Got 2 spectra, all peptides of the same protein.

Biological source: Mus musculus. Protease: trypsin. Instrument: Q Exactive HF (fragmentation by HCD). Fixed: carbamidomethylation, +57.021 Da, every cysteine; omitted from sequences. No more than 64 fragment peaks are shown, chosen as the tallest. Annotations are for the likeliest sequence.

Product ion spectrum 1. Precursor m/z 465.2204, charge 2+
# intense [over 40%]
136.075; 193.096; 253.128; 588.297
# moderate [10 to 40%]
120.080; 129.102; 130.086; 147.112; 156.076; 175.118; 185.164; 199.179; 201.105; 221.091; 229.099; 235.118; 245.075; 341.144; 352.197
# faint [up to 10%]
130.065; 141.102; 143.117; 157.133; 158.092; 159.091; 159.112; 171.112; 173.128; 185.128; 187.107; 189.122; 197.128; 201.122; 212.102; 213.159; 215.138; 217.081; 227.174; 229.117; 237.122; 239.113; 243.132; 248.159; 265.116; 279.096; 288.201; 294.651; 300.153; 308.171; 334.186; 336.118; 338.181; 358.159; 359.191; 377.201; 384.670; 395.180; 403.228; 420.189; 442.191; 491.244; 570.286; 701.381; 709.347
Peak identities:
ion	m/z
imm(Y)	136.075
y1	156.076
int(LV-CO)	185.164
a2	193.096
int(VP)	197.128
int(LV)	213.159
int(EL-CO)	215.138
int(DE-CO)	217.081
b2	221.091
y2-H2O	235.118
int(EL)	243.132
int(DE)	245.075
y2	253.128
int(YD)	279.096
y3-H2O	334.186
b3	336.118
y3	352.197
int(DEL)	358.159
y6	709.347
Assignment: GYDELVPH
Confidence in the match: very likely, 95%

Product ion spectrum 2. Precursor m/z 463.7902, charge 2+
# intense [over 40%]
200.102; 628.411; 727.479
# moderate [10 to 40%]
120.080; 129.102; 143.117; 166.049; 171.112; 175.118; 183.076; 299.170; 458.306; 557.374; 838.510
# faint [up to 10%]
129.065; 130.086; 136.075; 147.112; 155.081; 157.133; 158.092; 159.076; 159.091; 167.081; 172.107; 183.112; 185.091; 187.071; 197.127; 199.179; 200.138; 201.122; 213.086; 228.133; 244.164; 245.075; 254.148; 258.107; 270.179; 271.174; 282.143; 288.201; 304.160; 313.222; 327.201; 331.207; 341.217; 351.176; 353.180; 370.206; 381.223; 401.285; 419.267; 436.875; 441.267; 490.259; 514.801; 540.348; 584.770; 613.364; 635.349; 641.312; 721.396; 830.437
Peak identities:
ion	m/z
int(VA-CO)	143.117
y1-NH3	158.092
int(VA)	171.112
a2	172.107
y1	175.118
b2-NH3	183.076
b2	200.102
int(QV-CO)	200.138
int(QV)	228.133
int(VAV)	270.179
a3	271.174
b3-NH3	282.143
y2	288.201
b3	299.170
int(VAVG)	327.201
int(AVGI)	341.217
b4-NH3	353.180
b4	370.206
y3	401.285
y4	458.306
y5-NH3	540.348
y5	557.374
y6	628.411
y7	727.479
y8-NH3	838.510
Assignment: AQVAVGILR
Confidence in the match: near certain, 99%

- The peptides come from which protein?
  Glycogen debranching enzyme (Agl, F8VPN4).